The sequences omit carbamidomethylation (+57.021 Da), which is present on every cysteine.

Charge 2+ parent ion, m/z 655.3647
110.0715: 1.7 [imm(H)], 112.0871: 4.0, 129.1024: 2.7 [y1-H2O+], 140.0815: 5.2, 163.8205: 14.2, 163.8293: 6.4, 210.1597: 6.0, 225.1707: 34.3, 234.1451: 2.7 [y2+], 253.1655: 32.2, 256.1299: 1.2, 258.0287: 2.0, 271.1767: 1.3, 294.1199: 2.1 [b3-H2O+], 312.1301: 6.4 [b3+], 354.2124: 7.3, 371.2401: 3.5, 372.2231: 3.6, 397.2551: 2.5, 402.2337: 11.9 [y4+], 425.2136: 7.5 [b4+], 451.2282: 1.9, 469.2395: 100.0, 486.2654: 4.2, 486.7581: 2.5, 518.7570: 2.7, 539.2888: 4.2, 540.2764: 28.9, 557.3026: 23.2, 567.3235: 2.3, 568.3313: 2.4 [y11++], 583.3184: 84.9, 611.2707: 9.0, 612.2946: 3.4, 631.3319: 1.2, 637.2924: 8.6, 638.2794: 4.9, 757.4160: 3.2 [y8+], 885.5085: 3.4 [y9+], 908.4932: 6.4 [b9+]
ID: SSHLKGQAVPASK
Conf.: probable
Mods: none
Protein: Synaptopodin (SYNPO, Q8N3V7)
Residues: 595-607
Species: Homo sapiens
Residues the ladder does not order: G6-V9, P10-A11, S12-K13

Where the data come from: Taxon: Homo sapiens. Sample details: material: right atrium biopsy; clinical group: mitral valve regurgitation; fraction: 1. Protease used: trypsin. Precursors were fragmented using HCD; instrument: Q Exactive.